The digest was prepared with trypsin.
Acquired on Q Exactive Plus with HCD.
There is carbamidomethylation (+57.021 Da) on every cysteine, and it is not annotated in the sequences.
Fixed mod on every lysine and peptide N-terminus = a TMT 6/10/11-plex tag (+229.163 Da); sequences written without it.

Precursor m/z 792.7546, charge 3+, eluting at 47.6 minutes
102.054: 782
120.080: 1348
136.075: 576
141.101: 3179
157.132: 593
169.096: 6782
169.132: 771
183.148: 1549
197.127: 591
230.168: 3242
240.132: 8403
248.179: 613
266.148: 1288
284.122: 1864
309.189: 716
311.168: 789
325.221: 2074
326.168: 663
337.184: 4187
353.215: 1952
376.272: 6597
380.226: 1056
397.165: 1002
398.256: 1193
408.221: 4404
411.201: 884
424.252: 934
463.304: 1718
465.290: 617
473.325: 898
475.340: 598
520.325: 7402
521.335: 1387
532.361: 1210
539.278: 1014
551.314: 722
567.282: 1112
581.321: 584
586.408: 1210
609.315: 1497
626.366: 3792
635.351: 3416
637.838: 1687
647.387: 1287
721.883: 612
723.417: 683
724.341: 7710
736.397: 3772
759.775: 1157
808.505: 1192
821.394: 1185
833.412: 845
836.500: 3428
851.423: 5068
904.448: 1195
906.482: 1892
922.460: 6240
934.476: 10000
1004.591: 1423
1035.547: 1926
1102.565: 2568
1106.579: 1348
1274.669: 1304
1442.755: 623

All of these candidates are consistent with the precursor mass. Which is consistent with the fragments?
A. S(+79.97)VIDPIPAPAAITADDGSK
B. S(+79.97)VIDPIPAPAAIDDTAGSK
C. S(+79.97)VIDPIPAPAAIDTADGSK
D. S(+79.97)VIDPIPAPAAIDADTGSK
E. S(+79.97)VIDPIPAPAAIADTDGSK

Choice E, S(+79.97)VIDPIPAPAAIADTDGSK. How many b and y ions does each candidate match? 17 for A, 16 for B, 17 for C, 17 for D and 19 for E.

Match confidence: high
Assignments: 141.101 is internal PA-CO | 169.096 is internal PA | 230.168 is intact tag | 240.132 is internal APA | 266.148 is internal PAP | 311.168 is internal APAA | 326.168 is internal IDP | 337.184 is internal PAPA | 353.215 is internal PAAI | 376.272 is y1 | 397.165 is b1 | 398.256 is b2-H3PO4 | 408.221 is internal PAPAA | 424.252 is internal PAAIA | 463.304 is y2 | 520.325 is y3 | 539.278 is internal PAAIAD | 581.321 is a3 | 609.315 is b3 | 626.366 is b4-H3PO4 | 635.351 is y4 | 637.838 is y11++ | 721.883 is y13++ | 723.417 is b5-H3PO4 | 724.341 is b4 | 736.397 is y5 | 821.394 is b5 | 833.412 is y6-H2O | 836.500 is b6-H3PO4 | 851.423 is y6 | 904.448 is y7-H2O | 906.482 is a6 | 922.460 is y7 | 934.476 is b6 | 1004.591 is b8-H3PO4 | 1035.547 is y8 | 1102.565 is b8 | 1106.579 is y9 | 1274.669 is y11 | 1442.755 is y13